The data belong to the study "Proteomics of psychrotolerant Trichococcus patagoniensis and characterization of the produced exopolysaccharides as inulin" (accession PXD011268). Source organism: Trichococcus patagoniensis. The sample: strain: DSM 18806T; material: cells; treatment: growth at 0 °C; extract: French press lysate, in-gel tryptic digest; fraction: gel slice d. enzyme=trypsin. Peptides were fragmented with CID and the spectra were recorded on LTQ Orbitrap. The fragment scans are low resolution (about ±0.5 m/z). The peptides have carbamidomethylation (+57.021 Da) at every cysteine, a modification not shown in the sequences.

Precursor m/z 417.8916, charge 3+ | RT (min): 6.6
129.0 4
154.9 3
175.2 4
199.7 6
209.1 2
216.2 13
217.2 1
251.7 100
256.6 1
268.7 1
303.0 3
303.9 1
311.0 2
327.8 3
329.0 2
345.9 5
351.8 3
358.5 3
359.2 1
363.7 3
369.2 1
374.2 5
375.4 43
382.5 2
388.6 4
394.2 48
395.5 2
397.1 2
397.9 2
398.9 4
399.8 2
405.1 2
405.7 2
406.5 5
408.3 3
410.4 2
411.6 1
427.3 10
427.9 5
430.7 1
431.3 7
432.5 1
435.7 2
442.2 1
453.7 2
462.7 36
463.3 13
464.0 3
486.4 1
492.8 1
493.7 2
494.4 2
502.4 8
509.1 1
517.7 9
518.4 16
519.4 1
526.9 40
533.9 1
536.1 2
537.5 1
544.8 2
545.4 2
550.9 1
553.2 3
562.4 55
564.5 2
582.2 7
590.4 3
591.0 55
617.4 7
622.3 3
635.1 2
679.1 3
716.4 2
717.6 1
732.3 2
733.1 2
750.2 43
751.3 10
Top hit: AGAQAHVDAGAKR - confident
Mods: none
Formula: C51H86N20O17
Calculated mass: 1250.6480 Da
Cleavages seen: 10 of 12
Protein: Glyceraldehyde-3-phosphate dehydrogenase (C8U37_105161, A0A2T5IN64)
Protein positions: 104-116
Taxon: Trichococcus patagoniensis
Precursor neutral mass: 1250.653 Da
Order taken from the database: V7-D8, A11-K12
Peak annotations: 129.0 -> b(2) | 175.2 -> y(1) | 216.2 -> y(4)^2+ | 251.7 -> y(5)^2+ | 374.2 -> y(3) | 375.4 -> y(11)^3+ or b(8)^2+ | 394.2 -> y(12)^3+ | 427.3 -> y(8)^2+ | 431.3 -> y(4) | 432.5 -> y(4) isotope | 462.7 -> y(9)^2+ | 502.4 -> y(5) | 517.7 -> y(10)-H2O^2+ | 526.9 -> y(10)^2+ | 536.1 -> b(6) | 562.4 -> y(11)^2+ | 591.0 -> y(12)^2+ | 716.4 -> y(7) | 750.2 -> b(8) | 751.3 -> b(8) isotope